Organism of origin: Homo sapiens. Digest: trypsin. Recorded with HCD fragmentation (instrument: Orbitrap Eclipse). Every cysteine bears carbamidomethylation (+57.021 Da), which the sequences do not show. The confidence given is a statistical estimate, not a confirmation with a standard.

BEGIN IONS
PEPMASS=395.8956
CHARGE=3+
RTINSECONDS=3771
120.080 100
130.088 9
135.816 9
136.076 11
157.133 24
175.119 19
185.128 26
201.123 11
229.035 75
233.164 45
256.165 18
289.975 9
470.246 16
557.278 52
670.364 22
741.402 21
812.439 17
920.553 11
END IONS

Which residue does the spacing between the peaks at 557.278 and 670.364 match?
Taking the difference yields 113.086, in agreement with leucine or isoleucine (L/I), residue mass 113.084.

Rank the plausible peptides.
FILAALSASHR
ID confidence: 99%

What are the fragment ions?
120.08  imm. F
157.13  int LA-CO
175.12  y1
185.13  int LA
201.12  int LS
233.16  a2
256.17  int LAA
470.25  y4
557.28  y5
670.36  y6
741.40  y7
812.44  y8

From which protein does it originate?
Headcase protein homolog (HECA, Q9UBI9), residues 383 to 393.

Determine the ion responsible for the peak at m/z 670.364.
That's y6 at m/z 670.364, in other words the last 6 residues (LSASHR), charge 1+.

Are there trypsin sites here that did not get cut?
Zero.

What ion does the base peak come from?
Ion imm. F is the peak at m/z 120.080: the immonium ion of phenylalanine.